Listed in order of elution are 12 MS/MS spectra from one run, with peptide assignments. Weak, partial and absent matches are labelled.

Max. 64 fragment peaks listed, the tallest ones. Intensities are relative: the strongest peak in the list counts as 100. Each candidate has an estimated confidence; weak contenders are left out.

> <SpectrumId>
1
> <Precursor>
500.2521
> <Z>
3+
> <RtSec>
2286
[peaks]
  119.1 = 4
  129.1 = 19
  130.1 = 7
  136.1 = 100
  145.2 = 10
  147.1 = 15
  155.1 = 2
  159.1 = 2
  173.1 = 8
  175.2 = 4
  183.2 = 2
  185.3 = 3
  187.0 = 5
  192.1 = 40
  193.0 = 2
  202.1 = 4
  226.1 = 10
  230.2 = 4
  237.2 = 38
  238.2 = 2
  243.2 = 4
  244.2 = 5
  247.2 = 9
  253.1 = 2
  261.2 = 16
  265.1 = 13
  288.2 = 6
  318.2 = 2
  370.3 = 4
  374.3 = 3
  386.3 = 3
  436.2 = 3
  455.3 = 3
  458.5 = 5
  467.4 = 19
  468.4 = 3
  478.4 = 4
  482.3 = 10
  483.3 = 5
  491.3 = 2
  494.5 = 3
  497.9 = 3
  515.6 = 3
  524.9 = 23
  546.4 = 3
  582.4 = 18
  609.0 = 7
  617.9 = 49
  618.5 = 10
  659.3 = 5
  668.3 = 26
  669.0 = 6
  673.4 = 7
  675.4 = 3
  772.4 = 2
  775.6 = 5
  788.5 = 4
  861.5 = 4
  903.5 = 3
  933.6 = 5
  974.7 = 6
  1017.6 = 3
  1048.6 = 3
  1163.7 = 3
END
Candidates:
#1 YTADDGTSK(+14.02)TALNK (0.85)
Chemical formula: C63H103N17O25
Calculated monoisotopic mass: 1497.7311 Da
Precursor mass error: +2.2 ppm
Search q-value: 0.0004
Neutral mass: 1497.734 Da
What each peak is: 129.1 is y1-H2O, 136.1 is immonium Y, 147.1 is y1, 226.1 is b4²⁺, 237.2 is a2, 243.2 is y2-H2O, 244.2 is y2-NH3, 247.2 is b2-H2O, 261.2 is y2, 265.1 is b2, 318.2 is b3-H2O, 374.3 is y3, 467.4 is y9²⁺, 524.9 is y10²⁺, 546.4 is y5, 582.4 is y11²⁺, 617.9 is y12²⁺, 775.6 is y7, 933.6 is y9, 1048.6 is y10, 1163.7 is y11

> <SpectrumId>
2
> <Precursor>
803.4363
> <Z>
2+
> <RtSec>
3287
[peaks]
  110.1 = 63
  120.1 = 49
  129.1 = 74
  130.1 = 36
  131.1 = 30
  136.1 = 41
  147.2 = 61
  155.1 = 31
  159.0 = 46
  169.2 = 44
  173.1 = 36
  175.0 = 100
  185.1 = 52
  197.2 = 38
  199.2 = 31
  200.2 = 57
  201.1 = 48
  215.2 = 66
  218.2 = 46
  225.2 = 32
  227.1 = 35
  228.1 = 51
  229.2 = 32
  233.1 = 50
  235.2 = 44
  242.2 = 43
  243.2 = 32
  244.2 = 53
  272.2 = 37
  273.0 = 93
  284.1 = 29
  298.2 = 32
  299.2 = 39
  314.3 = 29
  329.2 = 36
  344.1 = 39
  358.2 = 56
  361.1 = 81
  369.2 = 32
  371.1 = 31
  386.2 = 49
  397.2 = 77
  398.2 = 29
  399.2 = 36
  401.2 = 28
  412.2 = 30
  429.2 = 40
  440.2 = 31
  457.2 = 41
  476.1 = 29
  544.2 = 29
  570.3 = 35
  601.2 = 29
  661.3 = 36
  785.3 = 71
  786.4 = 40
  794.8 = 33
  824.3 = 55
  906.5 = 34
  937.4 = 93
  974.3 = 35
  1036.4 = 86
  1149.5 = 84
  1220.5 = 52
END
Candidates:
#1 SANIALVLYK(+57.02)DGER (0.75)
Neutral mass: 1604.858 Da
What each peak is: 136.1 is immonium Y, 159.0 is b2, 175.0 is y1, 273.0 is b3, 361.1 is y3, 386.2 is b4, 457.2 is b5, 476.1 is y4, 570.3 is b6, 661.3 is y5, 824.3 is y6, 937.4 is y7, 1036.4 is y8, 1149.5 is y9, 1220.5 is y10

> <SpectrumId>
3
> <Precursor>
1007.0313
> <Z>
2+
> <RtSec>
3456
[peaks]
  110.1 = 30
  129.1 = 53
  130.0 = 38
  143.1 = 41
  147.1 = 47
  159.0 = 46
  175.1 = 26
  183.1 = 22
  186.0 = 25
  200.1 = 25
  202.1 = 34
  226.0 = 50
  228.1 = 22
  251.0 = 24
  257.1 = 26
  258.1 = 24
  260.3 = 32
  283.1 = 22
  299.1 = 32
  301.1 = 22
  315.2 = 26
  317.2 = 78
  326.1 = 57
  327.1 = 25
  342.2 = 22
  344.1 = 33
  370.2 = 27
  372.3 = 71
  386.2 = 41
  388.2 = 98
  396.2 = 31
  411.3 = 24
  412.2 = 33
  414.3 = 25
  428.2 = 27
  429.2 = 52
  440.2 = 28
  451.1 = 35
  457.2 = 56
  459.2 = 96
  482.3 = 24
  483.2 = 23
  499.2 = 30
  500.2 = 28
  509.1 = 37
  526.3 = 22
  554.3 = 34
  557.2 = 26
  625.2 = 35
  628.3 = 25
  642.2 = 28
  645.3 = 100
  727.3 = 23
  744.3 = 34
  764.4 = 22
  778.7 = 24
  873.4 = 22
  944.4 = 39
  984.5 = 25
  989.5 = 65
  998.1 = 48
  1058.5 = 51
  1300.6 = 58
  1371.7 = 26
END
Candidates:
#1 AASNLNAAGK(+57.02)NAEVWAAGLK (0.70)
Neutral mass: 2012.048 Da
What each peak is: 129.1 is y1-H2O, 143.1 is b2, 147.1 is y1, 159.0 is immonium W, 202.1 is a3, 260.3 is y2, 299.1 is y3-H2O, 317.2 is y3, 326.1 is b4-H2O, 344.1 is b4, 370.2 is y4-H2O, 388.2 is y4, 429.2 is a5, 440.2 is b5-NH3, 457.2 is b5, 459.2 is y5, 625.2 is b7-NH3, 628.3 is y6-NH3, 642.2 is b7, 645.3 is y6, 727.3 is y7-NH3, 744.3 is y7, 873.4 is y8, 944.4 is y9, 998.1 is p-H2O²⁺, 1058.5 is y10, 1300.6 is y12, 1371.7 is y13

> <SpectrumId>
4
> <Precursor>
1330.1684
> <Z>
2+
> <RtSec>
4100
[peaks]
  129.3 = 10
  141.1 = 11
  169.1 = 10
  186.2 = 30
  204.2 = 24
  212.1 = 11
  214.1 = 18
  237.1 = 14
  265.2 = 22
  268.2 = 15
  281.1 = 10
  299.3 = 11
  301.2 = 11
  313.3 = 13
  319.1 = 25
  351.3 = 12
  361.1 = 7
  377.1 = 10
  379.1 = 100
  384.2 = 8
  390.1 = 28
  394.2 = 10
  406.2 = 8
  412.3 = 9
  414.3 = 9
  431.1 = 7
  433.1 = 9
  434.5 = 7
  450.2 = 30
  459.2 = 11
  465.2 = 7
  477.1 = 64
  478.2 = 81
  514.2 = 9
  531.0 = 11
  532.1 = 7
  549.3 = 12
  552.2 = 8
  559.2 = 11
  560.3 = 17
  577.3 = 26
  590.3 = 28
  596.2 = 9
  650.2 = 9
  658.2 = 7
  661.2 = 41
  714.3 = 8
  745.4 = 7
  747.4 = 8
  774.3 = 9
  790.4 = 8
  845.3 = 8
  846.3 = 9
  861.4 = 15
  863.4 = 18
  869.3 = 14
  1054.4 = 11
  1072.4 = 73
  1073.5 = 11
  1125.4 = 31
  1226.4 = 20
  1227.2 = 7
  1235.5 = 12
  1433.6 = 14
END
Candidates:
#1 TYNVVK(+57.02)TFDTPTYPNSLALSADGK (0.75)
Neutral mass: 2658.322 Da
What each peak is: 186.2 is y2-H2O, 204.2 is y2, 237.1 is a2, 265.2 is b2, 301.2 is y3-H2O, 319.1 is y3, 361.1 is b3-H2O, 379.1 is b3, 390.1 is y4, 450.2 is a4, 459.2 is y5-H2O, 477.1 is y5, 478.2 is b4, 549.3 is a5, 559.2 is b5-H2O, 560.3 is b5-NH3, 577.3 is b5, 590.3 is y6, 661.2 is y7, 745.4 is b6-NH3, 774.3 is y8, 845.3 is b7-H2O, 846.3 is b7-NH3, 861.4 is y9, 863.4 is b7, 1054.4 is y11-H2O, 1072.4 is y11, 1073.5 is y11 M+1, 1125.4 is b9, 1226.4 is b10, 1235.5 is y12, 1433.6 is y14

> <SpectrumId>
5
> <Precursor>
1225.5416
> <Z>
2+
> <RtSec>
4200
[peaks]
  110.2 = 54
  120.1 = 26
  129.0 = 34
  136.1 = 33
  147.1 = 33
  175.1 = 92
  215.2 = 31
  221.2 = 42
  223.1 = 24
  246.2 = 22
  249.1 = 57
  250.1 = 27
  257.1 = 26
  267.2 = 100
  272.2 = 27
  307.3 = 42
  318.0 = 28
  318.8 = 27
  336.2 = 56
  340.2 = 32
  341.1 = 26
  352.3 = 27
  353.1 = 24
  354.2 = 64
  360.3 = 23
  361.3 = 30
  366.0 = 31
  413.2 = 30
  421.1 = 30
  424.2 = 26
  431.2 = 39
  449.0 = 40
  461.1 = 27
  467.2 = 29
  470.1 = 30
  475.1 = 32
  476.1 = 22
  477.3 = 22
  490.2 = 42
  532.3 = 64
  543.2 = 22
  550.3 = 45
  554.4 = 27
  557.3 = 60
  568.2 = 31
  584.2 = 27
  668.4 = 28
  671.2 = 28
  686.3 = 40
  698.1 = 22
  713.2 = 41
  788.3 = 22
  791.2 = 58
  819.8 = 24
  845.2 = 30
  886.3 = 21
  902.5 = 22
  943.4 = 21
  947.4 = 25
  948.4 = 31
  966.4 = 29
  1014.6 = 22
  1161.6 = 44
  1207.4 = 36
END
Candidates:
#1 EHSLTYISPLETMC(+57.02)TESYC(+57.02)K picked at isotope +1 (0.99)
Chemical formula: C104H161N25O37S3
Calculated monoisotopic mass: 2448.0647 Da
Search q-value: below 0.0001
Neutral mass: 2449.069 Da (M+1 peak)
What each peak is: 110.2 is immonium H, 136.1 is immonium Y, 147.1 is y1, 249.1 is b2-H2O, 267.2 is b2, 307.3 is y2, 336.2 is b3-H2O, 354.2 is b3, 467.2 is b4, 470.1 is y3, 550.3 is b5-H2O, 557.3 is y4, 568.2 is b5, 686.3 is y5, 947.4 is y7

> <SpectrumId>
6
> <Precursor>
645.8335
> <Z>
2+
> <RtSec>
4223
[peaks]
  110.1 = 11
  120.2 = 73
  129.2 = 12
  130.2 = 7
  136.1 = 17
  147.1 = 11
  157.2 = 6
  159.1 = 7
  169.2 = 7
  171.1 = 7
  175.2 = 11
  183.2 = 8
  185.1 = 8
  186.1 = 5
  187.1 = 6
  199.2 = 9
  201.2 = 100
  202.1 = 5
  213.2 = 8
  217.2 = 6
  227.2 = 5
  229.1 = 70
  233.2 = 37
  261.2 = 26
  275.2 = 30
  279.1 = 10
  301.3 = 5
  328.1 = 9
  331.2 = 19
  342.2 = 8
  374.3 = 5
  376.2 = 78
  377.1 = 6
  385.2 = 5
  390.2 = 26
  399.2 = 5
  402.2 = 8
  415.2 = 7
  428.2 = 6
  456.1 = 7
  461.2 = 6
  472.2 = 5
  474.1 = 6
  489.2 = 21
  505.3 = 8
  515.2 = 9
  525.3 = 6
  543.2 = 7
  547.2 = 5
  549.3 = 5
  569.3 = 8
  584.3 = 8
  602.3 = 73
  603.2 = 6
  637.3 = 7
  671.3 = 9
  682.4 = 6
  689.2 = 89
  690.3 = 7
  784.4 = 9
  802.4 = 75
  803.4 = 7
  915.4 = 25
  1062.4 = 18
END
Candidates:
#1 DIFLLSPDDGAK (0.99)
Chemical formula: C58H91N13O20
Calculated monoisotopic mass: 1289.6503 Da
Precursor mass error: +1.6 ppm
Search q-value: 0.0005
Neutral mass: 1289.652 Da
What each peak is: 120.2 is immonium F, 147.1 is y1, 201.2 is a2, 229.1 is b2, 275.2 is y3, 376.2 is b3, 377.1 is b3 M+1, 390.2 is y4, 461.2 is a4, 489.2 is b4, 505.3 is y5, 602.3 is y6, 603.2 is y6 M+1, 671.3 is y7-H2O or b6-H2O, 689.2 is y7, 690.3 is y7 M+1, 784.4 is y8-H2O, 802.4 is y8, 803.4 is y8 M+1, 915.4 is y9, 1062.4 is y10

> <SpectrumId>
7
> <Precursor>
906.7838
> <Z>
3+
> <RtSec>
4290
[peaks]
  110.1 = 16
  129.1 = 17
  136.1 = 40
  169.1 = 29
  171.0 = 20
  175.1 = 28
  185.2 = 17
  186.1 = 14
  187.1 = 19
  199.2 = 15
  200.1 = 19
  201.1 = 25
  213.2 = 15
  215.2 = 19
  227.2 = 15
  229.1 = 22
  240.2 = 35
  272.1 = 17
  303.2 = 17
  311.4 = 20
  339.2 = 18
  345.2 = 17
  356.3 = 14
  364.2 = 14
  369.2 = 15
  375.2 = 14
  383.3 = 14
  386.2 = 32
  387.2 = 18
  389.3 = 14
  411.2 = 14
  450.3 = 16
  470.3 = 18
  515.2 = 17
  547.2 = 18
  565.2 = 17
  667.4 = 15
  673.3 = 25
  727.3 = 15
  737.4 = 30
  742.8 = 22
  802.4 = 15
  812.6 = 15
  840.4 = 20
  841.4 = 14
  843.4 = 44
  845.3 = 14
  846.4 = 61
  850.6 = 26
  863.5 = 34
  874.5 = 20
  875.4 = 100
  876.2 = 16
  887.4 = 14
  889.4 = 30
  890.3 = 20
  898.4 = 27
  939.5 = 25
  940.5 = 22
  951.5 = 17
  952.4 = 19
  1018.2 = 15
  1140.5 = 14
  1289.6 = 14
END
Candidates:
#1 FHANEAGIVAQAGYPAAVTIATN(+0.98)M(+15.99)AGR (0.98)
Chemical formula: C118H184N34O38S
Calculated monoisotopic mass: 2717.3231 Da
Precursor mass error: +2.4 ppm
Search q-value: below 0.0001
Neutral mass: 2717.330 Da
What each peak is: 110.1 is immonium H, 136.1 is immonium Y, 175.1 is y1, 215.2 is y2-NH3, 303.2 is y3, 356.3 is b3, 364.2 is b7²⁺, 369.2 is y7²⁺, 450.3 is y4, 470.3 is b4 or b9²⁺, 547.2 is y5-H2O, 565.2 is y5, 727.3 is b7, 737.4 is y7, 840.4 is b8, 850.6 is y8, 875.4 is b18-H2O²⁺, 939.5 is b9, 951.5 is y9, 1018.2 is b21-H2O²⁺, 1289.6 is y13

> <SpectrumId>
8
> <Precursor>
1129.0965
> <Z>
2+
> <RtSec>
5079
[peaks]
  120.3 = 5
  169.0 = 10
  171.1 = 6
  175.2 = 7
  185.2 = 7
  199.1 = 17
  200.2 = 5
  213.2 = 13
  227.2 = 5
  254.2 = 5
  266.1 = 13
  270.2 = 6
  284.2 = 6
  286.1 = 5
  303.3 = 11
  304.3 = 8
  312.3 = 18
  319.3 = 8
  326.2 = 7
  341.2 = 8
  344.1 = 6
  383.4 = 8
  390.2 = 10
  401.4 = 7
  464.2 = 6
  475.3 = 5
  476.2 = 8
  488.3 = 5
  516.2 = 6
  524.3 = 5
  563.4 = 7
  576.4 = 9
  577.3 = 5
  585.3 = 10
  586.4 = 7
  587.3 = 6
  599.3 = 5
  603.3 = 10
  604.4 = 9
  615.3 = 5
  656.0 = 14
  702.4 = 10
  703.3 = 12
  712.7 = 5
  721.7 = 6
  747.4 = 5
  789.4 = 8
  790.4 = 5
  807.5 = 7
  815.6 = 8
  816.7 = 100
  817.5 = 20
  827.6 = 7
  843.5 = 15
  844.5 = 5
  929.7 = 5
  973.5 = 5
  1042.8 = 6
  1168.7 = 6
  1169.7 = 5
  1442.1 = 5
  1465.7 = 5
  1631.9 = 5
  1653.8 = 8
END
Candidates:
#1 VVIATDEPTAAM(+15.99)LLLVQGDQ(+0.98)R (0.70)
#2 VVIATDEPTAAM(+15.99)LLLVQ(+0.98)GDQR (0.25)
Same sequence; the site is what is uncertain.
Neutral mass: 2256.178 Da
What each peak is under the best match: 171.1 is a2, 175.2 is y1, 199.1 is b2, 284.2 is a3, 286.1 is y2-H2O, 312.3 is b3, 383.4 is b4, 401.4 is y3-H2O, 476.2 is y4, 599.3 is b6, 703.3 is y6, 807.5 is b8-H2O, 816.7 is y7, 817.5 is y7 M+1, 929.7 is y8, 973.5 is y18²⁺, 1042.8 is y9, 1653.8 is b16

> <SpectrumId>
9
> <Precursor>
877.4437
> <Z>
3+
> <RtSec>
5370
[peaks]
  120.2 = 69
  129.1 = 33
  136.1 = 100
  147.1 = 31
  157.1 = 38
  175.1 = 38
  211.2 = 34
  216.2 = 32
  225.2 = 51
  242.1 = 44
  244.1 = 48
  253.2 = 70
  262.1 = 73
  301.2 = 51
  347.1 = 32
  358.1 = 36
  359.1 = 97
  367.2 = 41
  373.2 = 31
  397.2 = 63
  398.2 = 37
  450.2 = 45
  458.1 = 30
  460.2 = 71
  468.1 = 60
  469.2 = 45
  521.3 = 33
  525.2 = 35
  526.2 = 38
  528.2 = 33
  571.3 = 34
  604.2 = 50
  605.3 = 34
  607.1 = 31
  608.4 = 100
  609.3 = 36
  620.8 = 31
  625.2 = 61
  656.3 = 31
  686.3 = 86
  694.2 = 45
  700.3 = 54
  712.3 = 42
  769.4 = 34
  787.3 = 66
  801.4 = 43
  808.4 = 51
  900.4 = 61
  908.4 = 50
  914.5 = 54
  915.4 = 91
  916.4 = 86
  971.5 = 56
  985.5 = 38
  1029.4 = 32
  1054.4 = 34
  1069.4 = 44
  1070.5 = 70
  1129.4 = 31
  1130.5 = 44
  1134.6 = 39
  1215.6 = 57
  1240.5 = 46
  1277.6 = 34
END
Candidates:
#1 DHDTGVSPVFAGGIE(+14.02)YAITPEIATR (0.85)
Chemical formula: C117H180N30O39
Calculated monoisotopic mass: 2629.3024 Da
Precursor mass error: +2.6 ppm
Neutral mass: 2629.309 Da
What each peak is: 136.1 is immonium Y, 175.1 is y1, 347.1 is y3, 460.2 is y4, 526.2 is b5, 528.2 is b10²⁺, 620.8 is b13²⁺, 625.2 is b6, 686.3 is y6, 694.2 is b7-H2O, 712.3 is b7, 787.3 is y7, 900.4 is y8, 908.4 is b9, 971.5 is y9, 1134.6 is y10, 1240.5 is b13, 1277.6 is y11

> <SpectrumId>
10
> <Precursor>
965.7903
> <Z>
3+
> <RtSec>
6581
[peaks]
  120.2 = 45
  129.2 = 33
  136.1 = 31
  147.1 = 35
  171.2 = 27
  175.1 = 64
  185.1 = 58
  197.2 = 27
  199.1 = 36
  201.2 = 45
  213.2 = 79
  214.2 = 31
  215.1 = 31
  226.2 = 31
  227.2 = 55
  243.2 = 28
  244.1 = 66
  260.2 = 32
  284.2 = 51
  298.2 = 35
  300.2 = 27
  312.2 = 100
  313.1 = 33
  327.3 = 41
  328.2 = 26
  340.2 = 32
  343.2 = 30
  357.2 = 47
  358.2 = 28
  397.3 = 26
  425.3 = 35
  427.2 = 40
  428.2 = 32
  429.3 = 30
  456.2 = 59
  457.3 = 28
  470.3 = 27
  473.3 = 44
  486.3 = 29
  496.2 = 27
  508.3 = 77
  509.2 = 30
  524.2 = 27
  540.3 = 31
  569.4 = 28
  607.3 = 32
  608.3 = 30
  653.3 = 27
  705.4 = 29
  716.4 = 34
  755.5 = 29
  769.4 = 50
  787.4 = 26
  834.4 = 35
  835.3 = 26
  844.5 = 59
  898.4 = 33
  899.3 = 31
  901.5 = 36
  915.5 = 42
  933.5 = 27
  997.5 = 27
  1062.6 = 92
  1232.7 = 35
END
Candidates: no reliable match
Neutral mass: 2894.349 Da

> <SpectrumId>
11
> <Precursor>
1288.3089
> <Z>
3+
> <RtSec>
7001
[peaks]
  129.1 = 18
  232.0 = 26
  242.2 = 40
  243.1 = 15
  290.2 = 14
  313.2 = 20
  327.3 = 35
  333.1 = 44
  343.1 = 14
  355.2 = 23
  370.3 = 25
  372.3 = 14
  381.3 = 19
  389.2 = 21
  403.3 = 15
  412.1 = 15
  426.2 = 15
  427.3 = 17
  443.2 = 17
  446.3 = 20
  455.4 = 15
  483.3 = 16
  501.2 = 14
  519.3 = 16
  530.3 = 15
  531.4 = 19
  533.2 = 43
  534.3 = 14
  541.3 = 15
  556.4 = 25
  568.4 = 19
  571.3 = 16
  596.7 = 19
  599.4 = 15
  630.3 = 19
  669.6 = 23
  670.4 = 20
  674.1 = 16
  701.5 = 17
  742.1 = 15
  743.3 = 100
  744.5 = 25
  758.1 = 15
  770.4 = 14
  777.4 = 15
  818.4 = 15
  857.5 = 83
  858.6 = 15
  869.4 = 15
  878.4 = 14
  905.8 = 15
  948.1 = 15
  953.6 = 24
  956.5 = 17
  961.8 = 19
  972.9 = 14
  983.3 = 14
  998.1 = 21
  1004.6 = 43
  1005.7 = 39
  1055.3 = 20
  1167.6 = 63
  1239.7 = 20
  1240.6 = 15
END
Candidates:
#1 ALGIAGIFGGEHSGVN(+0.98)GETQNVLLEC(+57.02)AYFNPLSITGR (0.65)
#2 ALGIAGIFGGEHSGVNGETQN(+0.98)VLLEC(+57.02)AYFNPLSITGR (0.10)
#3 ALGIAGIFGGEHSGVNGETQ(+0.98)NVLLEC(+57.02)AYFNPLSITGR (0.05)
Same sequence; the site is what is uncertain.
Neutral mass: 3861.905 Da
What each peak is under the best match: 232.0 is y2, 242.2 is b3, 327.3 is a4, 333.1 is y3, 355.2 is b4, 372.3 is y7²⁺ or b8²⁺, 426.2 is b5, 446.3 is y4, 483.3 is b6, 533.2 is y5, 534.3 is y5 M+1, 568.4 is a7, 743.3 is y7 or b8, 857.5 is y8 or b10, 1004.6 is y9, 1167.6 is y10

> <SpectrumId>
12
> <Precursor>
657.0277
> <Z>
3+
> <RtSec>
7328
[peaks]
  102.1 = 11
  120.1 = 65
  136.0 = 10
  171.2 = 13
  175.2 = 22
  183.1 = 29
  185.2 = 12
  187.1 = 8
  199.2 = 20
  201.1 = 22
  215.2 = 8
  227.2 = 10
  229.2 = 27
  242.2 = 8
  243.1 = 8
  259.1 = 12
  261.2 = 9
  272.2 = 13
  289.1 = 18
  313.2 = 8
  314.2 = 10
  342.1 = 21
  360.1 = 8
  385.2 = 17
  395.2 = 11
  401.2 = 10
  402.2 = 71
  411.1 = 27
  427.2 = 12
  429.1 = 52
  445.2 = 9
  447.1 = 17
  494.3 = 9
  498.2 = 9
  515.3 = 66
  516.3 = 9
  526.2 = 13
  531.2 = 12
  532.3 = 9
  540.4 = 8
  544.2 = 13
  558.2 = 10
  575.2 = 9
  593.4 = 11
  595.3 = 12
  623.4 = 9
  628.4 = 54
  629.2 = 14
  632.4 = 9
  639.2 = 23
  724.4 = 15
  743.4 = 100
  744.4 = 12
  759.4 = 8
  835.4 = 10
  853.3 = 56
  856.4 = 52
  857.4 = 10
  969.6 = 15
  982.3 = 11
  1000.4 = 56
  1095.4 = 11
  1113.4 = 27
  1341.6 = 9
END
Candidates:
#1 TPPVGE(+14.02)EEFLLDLLINR (0.70)
#2 TPPVGEE(+14.02)EFLLDLLINR (0.15)
Same sequence; the site is what is uncertain.
Neutral mass: 1968.061 Da
What each peak is under the best match: 120.1 is immonium F, 171.2 is a2, 175.2 is y1, 199.2 is b2, 289.1 is y2, 385.2 is y3-NH3, 395.2 is b4, 402.2 is y3, 427.2 is b8²⁺, 429.1 is y7²⁺, 515.3 is y4, 516.3 is y4 M+1, 595.3 is b6, 623.4 is y10²⁺, 628.4 is y5, 629.2 is y5 M+1, 724.4 is b7, 743.4 is y6, 744.4 is y6 M+1, 759.4 is y12²⁺, 853.3 is b8, 856.4 is y7, 857.4 is y7 M+1, 969.6 is y8, 1000.4 is b9, 1113.4 is b10, 1341.6 is b12

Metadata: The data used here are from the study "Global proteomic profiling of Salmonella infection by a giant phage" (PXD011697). Sample organism: Salmonella phage SPN3US. Recorded for this sample: material: cells; medium: M9CA medium with glucose. Proteins were proteolysed with trypsin. MS instrument: Orbitrap Fusion Lumos. Fragment m/z values are accurate only to about 0.5.